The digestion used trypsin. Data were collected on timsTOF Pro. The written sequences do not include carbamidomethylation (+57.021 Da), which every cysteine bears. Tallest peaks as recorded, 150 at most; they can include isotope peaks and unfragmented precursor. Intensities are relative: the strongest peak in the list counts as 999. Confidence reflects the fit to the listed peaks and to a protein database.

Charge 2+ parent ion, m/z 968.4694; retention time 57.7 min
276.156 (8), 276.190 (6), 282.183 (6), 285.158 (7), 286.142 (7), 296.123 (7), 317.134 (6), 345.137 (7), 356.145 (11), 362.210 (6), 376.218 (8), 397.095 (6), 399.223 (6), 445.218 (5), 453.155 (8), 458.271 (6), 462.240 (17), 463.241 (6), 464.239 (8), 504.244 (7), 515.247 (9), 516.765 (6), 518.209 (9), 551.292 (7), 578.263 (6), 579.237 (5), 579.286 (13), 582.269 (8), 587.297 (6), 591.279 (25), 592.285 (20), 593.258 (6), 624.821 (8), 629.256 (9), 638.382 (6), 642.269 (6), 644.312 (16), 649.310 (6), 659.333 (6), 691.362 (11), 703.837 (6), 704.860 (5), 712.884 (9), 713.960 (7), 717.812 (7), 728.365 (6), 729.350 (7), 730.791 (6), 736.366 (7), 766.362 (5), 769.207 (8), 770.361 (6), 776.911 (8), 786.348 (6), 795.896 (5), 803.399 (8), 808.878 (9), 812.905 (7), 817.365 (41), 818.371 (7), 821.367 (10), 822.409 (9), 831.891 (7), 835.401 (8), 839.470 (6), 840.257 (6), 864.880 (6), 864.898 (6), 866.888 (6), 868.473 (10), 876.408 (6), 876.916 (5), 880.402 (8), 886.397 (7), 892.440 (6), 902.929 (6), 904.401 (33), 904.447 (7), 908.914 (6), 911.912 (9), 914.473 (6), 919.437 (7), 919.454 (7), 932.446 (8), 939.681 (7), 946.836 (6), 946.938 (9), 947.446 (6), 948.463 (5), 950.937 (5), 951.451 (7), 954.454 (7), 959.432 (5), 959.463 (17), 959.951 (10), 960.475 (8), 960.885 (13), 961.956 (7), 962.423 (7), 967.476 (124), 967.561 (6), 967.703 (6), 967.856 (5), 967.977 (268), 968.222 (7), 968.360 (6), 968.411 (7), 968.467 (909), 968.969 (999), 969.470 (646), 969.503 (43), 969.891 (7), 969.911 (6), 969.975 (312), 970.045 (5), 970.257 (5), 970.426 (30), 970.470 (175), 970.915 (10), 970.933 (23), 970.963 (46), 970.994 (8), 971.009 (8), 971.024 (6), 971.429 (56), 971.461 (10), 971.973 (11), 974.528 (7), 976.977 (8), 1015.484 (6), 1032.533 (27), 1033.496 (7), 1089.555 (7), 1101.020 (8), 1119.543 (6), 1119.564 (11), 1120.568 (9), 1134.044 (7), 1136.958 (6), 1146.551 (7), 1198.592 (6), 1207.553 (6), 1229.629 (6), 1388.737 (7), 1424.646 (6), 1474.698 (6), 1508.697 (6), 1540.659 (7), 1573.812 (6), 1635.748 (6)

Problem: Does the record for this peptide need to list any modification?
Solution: No, none to report.

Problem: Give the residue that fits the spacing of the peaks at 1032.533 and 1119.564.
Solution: The difference is 87.031, which corresponds to serine (S), residue mass 87.032.

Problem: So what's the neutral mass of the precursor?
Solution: 1934.924 Da, from (m/z − 1.00728) × 2.

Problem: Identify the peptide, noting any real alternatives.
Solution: RVMEQFQLSPEEWEK
Probability: 99%
Other possibilities: none found

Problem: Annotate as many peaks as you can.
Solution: 276.16 y(2), 462.24 y(3), 591.28 y(4), 817.37 y(6), 904.40 y(7), 644.31 b(5), 919.45 b(7), 1032.53 b(8), 516.77 b(8)(2+), 1119.56 b(9), 1474.70 b(12), 445.22 y(3)-NH3, 886.40 y(7)-H2O, 766.36 y(12)-H2O(2+), 831.89 y(13)-H2O(2+), 1015.48 b(8)-NH3, 1198.59 b(10)-H2O, 729.35 b(12)-NH3(2+), 959.46 prec-H2O(2+), 959.95 prec-NH3(2+), 968.47 prec(2+), 356.15 internal PEE, 463.24 y(3) isotope, 818.37 y(6) isotope, 968.97 prec(2+) isotope, 969.47 prec(2+) 2nd isotope, 1120.57 b(9) isotope